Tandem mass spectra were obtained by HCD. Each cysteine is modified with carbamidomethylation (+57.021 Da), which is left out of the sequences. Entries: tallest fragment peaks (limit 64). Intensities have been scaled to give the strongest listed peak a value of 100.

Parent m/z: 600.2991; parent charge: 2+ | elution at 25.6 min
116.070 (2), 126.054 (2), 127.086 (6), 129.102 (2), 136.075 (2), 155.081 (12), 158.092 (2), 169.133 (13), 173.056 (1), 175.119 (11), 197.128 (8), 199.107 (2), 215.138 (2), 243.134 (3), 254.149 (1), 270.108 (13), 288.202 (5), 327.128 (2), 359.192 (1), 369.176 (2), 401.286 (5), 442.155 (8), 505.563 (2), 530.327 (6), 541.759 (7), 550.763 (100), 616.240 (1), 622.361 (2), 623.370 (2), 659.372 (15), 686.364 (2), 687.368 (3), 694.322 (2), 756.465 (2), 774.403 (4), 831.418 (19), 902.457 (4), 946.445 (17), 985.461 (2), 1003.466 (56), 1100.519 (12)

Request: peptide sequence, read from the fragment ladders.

Given a precursor m/z of 600.2991 and a charge of 2+, the neutral mass equals 1198.584 Da.

The y ions, taken from the C-terminus, build up from water plus a proton (19.018):
y1 175.119: +156.101 = R
y2 288.202: +113.083 = L/I
y3 401.286: +113.084 = L/I
y4 530.327: +129.041 = E
y5 659.372: +129.045 = E
y6 774.403: +115.031 = D
y7 831.418: +57.015 = G
y8 946.445: +115.027 = D
y9 1003.466: +57.021 = G
y10 1100.519: +97.053 = P
Spacing between the final y ion and MH+: 99.07 = V

With a proton (1.007) as the starting point, the b ladder from the N-terminus reads:
b2 197.128: +196.121 = maybe P + V; order not shown
b3 254.149: +57.021 = G
b4 369.176: +115.027 = D

Peptide match VPGDGDEELLR; calc. mass 1198.583 Da. Telling L from I takes more than these masses.

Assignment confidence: 0.99
Interpreted peaks: 127.086 [internal-PG-CO]; 155.081 [internal-PG]; 158.092 [y1-NH3]; 169.133 [a2]; 173.056 [internal-GD]; 175.119 [y1]; 197.128 [b2]; 215.138 [internal-EL-CO]; 243.134 [internal-EL]; 254.149 [b3]; 270.108 [internal-PGD]; 288.202 [y2]; 327.128 [internal-PGDG]; 369.176 [b4]; 401.286 [y3]; 442.155 [internal-PGDGD]; 530.327 [y4]; 541.759 [y10-H2O(2+)]; 550.763 [y10(2+)]; 659.372 [y5]; 774.403 [y6]; 831.418 [y7]; 946.445 [y8]; 985.461 [y9-H2O]; 1003.466 [y9]; 1100.519 [y10]